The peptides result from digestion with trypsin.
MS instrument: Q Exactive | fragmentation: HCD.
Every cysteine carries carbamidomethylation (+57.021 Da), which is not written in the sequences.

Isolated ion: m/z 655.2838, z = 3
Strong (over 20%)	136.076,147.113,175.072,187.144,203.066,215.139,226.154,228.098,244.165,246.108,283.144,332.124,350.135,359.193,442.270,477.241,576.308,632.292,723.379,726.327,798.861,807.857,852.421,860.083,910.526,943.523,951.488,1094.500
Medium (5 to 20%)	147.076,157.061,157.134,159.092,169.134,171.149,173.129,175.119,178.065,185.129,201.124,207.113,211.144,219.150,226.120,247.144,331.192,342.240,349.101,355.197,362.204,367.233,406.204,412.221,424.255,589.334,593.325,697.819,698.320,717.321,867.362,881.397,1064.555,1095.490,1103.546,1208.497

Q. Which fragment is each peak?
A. 244.165 (y2), 136.076 (immonium Y), 726.327 (y12^2), 332.124 (b3-H2O), 807.857 (y13^2), 943.523 (y8), 175.072 (a2), 147.113 (y1), 350.135 (b3), 226.154 (y2-H2O), 203.066 (b2), 632.292 (y10^2), 442.270 (y4), 798.861 (y13-H2O^2), 589.334 (y5), 1103.546 (y9), 355.197 (internal PEK), 717.321 (y12-H2O^2), 698.320 (y11^2 13C), 349.101 (internal GMC), 881.397 (y14^2), 697.819 (y11^2), 424.255 (y4-H2O)

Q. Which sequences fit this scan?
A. DSFYGMCCPEKFPTPK (confidence 0.99)